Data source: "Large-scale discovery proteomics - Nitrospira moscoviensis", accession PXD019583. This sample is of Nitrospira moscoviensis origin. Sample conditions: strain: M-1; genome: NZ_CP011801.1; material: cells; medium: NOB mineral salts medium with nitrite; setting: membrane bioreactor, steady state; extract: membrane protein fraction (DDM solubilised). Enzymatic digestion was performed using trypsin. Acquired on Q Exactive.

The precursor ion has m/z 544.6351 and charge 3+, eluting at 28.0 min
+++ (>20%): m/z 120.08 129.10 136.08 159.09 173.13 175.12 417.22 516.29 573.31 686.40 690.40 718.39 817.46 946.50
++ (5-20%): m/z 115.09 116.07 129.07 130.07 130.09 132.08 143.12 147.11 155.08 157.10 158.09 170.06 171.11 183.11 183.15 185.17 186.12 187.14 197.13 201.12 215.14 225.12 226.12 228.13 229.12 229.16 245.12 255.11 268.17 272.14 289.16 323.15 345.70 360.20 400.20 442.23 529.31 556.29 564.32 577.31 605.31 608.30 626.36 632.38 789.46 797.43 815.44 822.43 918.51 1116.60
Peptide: AVRN[+0.9840]YLVELGVGANR
Assignment confidence: 0.98
Close rivals: none found
Elemental formula: C71H118N22O22
Monoisotopic mass: 1630.8791 Da
Backbone bonds with an ion: 11 of 14
Organism: Nitrospira moscoviensis
Residues the ladder does not order: A1-V2, R3-Y5
Ions assigned: 573.31 (y6), 417.22 (y4), 129.10 (internal GV-CO), 946.50 (b8), 718.39 (b6), 175.12 (y1), 817.46 (b7), 136.08 (imm. Y), 516.29 (y5), 686.40 (y7), 690.40 (a6), 815.44 (y8), 789.46 (a7), 605.31 (b5), 1116.60 (b10), 201.12 (internal VE-CO), 272.14 (y2-NH3), 918.51 (a8), 229.12 (internal VE), 400.20 (y4-NH3), 157.10 (internal GV), 143.12 (a2), 158.09 (y1-NH3), 171.11 (b2), 289.16 (y2), 556.29 (y6-NH3), 129.07 (internal GA), 360.20 (y3), 797.43 (y8-H2O), 228.13 (internal VGA), 577.31 (a5)